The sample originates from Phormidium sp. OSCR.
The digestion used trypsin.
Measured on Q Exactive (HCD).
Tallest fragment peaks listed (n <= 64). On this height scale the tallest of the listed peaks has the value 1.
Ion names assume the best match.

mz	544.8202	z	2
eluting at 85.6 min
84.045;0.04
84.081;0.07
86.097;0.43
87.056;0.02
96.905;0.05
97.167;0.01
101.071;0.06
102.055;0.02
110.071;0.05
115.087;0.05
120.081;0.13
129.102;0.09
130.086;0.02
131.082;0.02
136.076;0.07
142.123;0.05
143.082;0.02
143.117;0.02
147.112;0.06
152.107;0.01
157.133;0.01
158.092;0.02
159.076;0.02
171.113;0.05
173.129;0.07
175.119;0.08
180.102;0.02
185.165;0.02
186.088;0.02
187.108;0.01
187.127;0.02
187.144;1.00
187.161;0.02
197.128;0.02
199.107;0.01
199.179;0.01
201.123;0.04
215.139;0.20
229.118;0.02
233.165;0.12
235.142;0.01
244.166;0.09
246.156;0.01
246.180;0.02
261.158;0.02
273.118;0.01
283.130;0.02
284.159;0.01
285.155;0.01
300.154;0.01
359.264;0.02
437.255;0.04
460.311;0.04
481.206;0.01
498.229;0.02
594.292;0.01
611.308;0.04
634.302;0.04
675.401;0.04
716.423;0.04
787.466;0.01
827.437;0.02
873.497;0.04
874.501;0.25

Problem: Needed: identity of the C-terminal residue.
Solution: That is lysine (K).

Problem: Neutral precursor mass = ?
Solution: Computed: 1087.626 Da. Method: (m/z − 1.00728) × 2.

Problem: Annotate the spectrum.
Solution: y1 at 147.112; y2 at 246.180; y3 at 359.264; y4 at 460.311; y7 at 716.423; y8 at 787.466; y9 at 874.501; b2 at 215.139; y1-H2O at 129.102; y1-NH3 at 130.086; b2-H2O at 197.128; b3-H2O at 284.159; b7-H2O at 611.308; a2 at 187.144; internal-AA-CO at 115.087; internal-SA-CO at 131.082; internal-AA at 143.082; internal-AN-CO at 158.092; internal-SA at 159.076; internal-IS-CO at 173.129; internal-AN at 186.088; internal-IS at 201.123; internal-SAN at 273.118; imm K-NH3 at 84.081; imm L/I at 86.097; imm N at 87.056

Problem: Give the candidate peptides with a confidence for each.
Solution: TISANAATIVK (firm)

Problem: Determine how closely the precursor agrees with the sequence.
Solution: +1.9 ppm, based on a calculated m/z of 544.8191.

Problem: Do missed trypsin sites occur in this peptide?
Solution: Zero.